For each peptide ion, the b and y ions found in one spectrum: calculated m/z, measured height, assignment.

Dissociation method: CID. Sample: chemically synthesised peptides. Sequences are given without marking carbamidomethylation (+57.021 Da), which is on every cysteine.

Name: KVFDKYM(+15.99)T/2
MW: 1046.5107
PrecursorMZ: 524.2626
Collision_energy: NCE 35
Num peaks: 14
228.171 9 b2
245.637 1 b4++
267.101 3 y2
375.239 3 b3
391.216 1 b6++
430.164 8 y3
464.733 18 b7++
490.266 18 b4
558.259 18 y4
618.361 9 b5
673.286 10 y5
781.424 6 b6
820.355 100 y6
919.423 64 y7

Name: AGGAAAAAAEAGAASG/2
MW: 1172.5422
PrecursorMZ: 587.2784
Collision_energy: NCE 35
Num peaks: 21
234.108 10 y3
305.146 7 y4
328.162 20 b5
362.167 20 y5
399.199 30 b6
433.204 60 y6
470.236 77 b7
541.273 100 b8
562.247 70 y7
612.310 43 b9
633.284 90 y8
704.321 57 y9
741.353 67 b10
775.358 30 y10
812.390 37 b11
846.395 17 y11
869.411 13 b12
917.432 7 y12
940.448 43 b13
988.469 3 y13
1011.485 90 b14

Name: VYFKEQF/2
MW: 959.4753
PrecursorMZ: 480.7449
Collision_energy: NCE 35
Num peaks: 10
166.086 4 y1
263.139 34 b2
398.205 3 b6++
410.207 3 b3
423.187 1 y3
431.211 2 y6++
551.282 6 y4
698.351 100 y5
795.404 10 b6
861.414 6 y6

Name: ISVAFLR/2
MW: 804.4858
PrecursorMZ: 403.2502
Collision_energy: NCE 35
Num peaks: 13
175.119 9 y1
201.123 41 b2
288.203 8 y2
300.192 7 b3
303.192 14 y5++
346.708 3 y6++
371.229 15 b4
435.271 32 y3
506.309 58 y4
518.297 4 b5
605.377 100 y5
631.381 2 b6
692.409 30 y6

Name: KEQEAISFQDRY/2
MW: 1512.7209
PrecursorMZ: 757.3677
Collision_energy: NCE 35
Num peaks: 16
258.145 18 b2
338.182 51 y2
350.187 2 b6++
386.203 9 b3
453.209 18 y3
467.237 2 b8++
515.246 11 b4
531.267 2 b9++
581.268 31 y4
586.283 20 b5
588.780 2 b10++
628.799 7 y10++
666.831 100 b11++
693.320 18 y11++
699.367 78 b6
728.336 64 y5

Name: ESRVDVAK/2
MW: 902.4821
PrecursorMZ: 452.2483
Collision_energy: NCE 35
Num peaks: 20
147.113 20 y1
216.626 2 y4++
217.082 1 b2
218.150 16 y2
266.160 1 y5++
294.143 2 b5++
317.218 78 y3
343.677 3 b6++
344.211 3 y6++
373.183 4 b3
379.196 4 b7++
387.727 100 y7++
432.245 10 y4
472.251 3 b4
531.314 4 y5
587.278 93 b5
686.347 25 b6
687.415 12 y6
757.384 68 b7
774.447 2 y7

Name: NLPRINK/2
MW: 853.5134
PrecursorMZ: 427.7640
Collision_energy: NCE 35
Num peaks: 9
147.113 1 y1
228.134 15 b2
261.156 1 y2
314.200 19 y5++
370.742 6 y6++
481.288 1 b4
594.372 1 b5
627.394 100 y5
708.415 5 b6

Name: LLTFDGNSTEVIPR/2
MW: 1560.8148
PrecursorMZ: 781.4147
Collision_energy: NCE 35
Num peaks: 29
227.175 3 b2
272.172 100 y2
328.223 10 b3
385.256 78 y3
458.248 2 y8++
475.292 3 b4
484.324 31 y4
486.759 1 y9++
544.273 2 y10++
590.318 19 b5
613.367 22 y5
617.807 8 y11++
647.340 2 b6
668.331 62 y12++
714.414 28 y6
724.873 6 y13++
761.383 7 b7
801.446 38 y7
848.415 6 b8
915.489 17 y8
949.463 4 b9
972.511 68 y9
1078.505 9 b10
1087.538 54 y10
1177.573 36 b11
1234.606 29 y11
1290.658 64 b12
1335.654 25 y12
1387.710 2 b13